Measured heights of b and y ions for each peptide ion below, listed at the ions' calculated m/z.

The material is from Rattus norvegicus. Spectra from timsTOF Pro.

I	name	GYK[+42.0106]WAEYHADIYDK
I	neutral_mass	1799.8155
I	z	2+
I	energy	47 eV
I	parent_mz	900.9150
"Ion m/z","Abund","Ion"
"262.140","63","y2+"
"391.198","100","b3+"
"425.203","64","y3+"
"538.287","48","y4+"
"577.277","64","b4+"
"648.314","15","b5+"
"653.314","57","y5+"
"724.351","43","y6+"
"777.357","29","b6+"
"861.410","57","y7+"
"940.420","16","b7+"
"1024.473","57","y8+"
"1077.479","8","b8+"
"1153.516","28","y9+"
"1224.553","62","y10+"
"1263.543","45","b10+"
"1376.627","24","b11+"
"1410.632","17","y11+"

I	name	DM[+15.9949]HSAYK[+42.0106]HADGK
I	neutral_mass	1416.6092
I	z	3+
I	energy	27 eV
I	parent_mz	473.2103
"Ion m/z","Abund","Ion"
"204.134","51","y2+"
"263.070","23","b2+"
"264.132","38","y5++"
"319.161","26","y3+"
"349.185","34","y6++"
"390.198","63","y4+"
"400.129","26","b3+"
"430.717","35","y7++"
"446.187","27","b7++"
"466.235","49","y8++"
"487.161","15","b4+"
"509.751","100","y9++"
"514.716","38","b8++"
"527.257","84","y5+"
"550.235","56","b9++"
"558.198","49","b5+"
"578.281","93","y10++"
"607.748","59","b10++"
"636.259","39","b11++"
"697.363","34","y6+"
"721.261","43","b6+"
"860.426","24","y7+"
"891.367","59","b7+"
"931.463","38","y8+"
"1018.495","33","y9+"

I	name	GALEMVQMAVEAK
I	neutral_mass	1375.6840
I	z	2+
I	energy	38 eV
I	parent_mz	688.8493
"Ion m/z","Abund","Ion"
"242.150","67","b3+"
"347.193","72","y3+"
"371.193","58","b4+"
"446.261","61","y4+"
"502.233","67","b5+"
"517.298","100","y5+"
"648.339","99","y6+"
"729.360","36","b7+"
"776.397","48","y7+"
"860.400","49","b8+"
"875.466","85","y8+"
"1006.506","39","y9+"
"1135.549","46","y10+"
"1159.549","40","b11+"

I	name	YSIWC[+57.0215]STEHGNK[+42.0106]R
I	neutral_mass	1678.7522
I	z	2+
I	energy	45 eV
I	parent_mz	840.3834
"Ion m/z","Abund","Ion"
"364.187","54","b3+"
"459.267","64","y3+"
"516.289","100","y4+"
"653.348","97","y5+"
"782.390","49","y6+"
"883.438","31","y7+"
"970.470","63","y8+"
"1027.419","42","b8+"
"1130.501","41","y9+"
"1164.478","50","b9+"
"1316.580","51","y10+"

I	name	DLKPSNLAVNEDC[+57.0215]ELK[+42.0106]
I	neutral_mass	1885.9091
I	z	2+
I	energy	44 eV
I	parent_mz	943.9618
"Ion m/z","Abund","Ion"
"229.118","40","b2+"
"302.207","56","y2+"
"357.213","76","b3+"
"431.250","100","y3+"
"454.266","10","b4+"
"541.298","30","b5+"
"591.281","22","y4+"
"655.341","12","b6+"
"706.308","38","y5+"
"768.425","37","b7+"
"835.350","27","y6+"
"839.462","33","b8+"
"938.531","59","b9+"
"949.393","45","y7+"
"1048.462","20","y8+"
"1052.573","31","b10+"
"1119.499","12","y9+"
"1181.616","21","b11+"
"1232.583","13","y10+"
"1296.643","22","b12+"
"1456.674","20","b13+"
"1530.710","11","y13+"
"1585.716","5","b14+"
"1698.800","12","b15+"

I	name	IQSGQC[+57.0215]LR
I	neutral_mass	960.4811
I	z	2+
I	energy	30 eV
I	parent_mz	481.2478
"Ion m/z","Abund","Ion"
"288.203","10","y2+"
"448.234","18","y3+"
"576.292","11","y4+"
"633.314","21","y5+"
"720.346","100","y6+"
"848.404","23","y7+"

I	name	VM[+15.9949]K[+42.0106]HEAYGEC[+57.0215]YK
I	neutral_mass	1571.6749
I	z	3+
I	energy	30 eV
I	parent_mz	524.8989
"Ion m/z","Abund","Ion"
"277.641","42","b4++"
"310.176","24","y2+"
"342.163","50","b5++"
"377.681","34","b6++"
"470.207","17","y3+"
"510.211","29","y8++"
"552.245","44","b9++"
"554.276","38","b4+"
"578.740","42","y9++"
"599.249","40","y4+"
"656.271","55","y5+"
"663.793","73","y10++"
"683.318","26","b5+"
"737.310","100","y11++"
"754.355","28","b6+"
"819.334","54","y6+"
"890.371","23","y7+"
"917.419","29","b7+"
"1019.414","11","y8+"
"1103.483","4","b9+"
"1156.473","26","y9+"

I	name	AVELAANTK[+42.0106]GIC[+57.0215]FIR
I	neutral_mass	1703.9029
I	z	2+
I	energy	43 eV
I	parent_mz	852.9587
"Ion m/z","Abund","Ion"
"288.203","52","y2+"
"300.155","100","b3+"
"413.239","100","b4+"
"435.271","26","y3+"
"484.277","40","b5+"
"555.314","70","b6+"
"595.302","48","y4+"
"669.357","71","b7+"
"708.386","67","y5+"
"765.408","76","y6+"
"770.404","71","b8+"
"935.513","47","y7+"
"940.510","36","b9+"
"997.531","62","b10+"
"1036.561","65","y8+"
"1110.615","33","b11+"
"1150.604","47","y9+"
"1221.641","75","y10+"
"1292.678","48","y11+"

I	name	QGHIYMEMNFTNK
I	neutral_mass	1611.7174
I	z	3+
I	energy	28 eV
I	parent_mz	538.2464
"Ion m/z","Abund","Ion"
"261.156","34","y2+"
"300.150","53","b5++"
"323.146","100","b3+"
"362.203","43","y3+"
"365.671","94","b6++"
"430.192","51","b7++"
"436.230","47","b4+"
"507.723","63","y8++"
"509.272","51","y4+"
"599.294","25","b5+"
"623.315","77","y5+"
"730.334","54","b6+"
"754.355","53","y6+"
"859.377","38","b7+"
"990.417","25","b8+"